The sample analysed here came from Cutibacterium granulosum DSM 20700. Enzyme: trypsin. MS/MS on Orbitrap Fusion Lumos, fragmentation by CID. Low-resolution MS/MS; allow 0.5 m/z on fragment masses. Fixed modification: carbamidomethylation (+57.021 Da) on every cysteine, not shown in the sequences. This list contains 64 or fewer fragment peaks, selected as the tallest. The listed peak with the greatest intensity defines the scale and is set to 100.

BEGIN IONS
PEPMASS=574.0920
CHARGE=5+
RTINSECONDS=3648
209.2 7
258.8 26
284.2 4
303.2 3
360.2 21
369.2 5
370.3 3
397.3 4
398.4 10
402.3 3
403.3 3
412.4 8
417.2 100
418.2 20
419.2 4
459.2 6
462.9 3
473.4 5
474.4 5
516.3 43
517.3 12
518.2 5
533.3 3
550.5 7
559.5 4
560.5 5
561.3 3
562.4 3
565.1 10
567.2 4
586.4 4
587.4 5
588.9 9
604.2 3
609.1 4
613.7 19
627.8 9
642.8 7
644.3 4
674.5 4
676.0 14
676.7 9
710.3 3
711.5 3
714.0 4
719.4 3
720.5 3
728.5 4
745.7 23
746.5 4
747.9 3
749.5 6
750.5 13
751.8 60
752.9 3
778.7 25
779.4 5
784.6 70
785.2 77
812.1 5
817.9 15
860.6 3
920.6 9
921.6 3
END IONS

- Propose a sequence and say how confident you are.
  VHGYLGTITDAMRDDVAHADLVVGGQR
Assignment confidence: firm, 99%

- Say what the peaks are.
  258.8 → y5++
303.2 → y2
360.2 → y3
417.2 → y4
418.2 → y4 iso1
516.3 → y5
517.3 → y5 iso1
565.1 → b11++
751.8 → b21+++
784.6 → b22+++

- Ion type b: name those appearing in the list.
  b11, b21 and b22.

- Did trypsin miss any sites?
  The enzyme failed to cut after R13, giving a count of 1.

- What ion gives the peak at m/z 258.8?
  The ion at m/z 258.8 is y5++, corresponding to the last 5 residues (VGGQR), charge 2+.

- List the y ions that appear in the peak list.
  y2, y3, y4 and y5.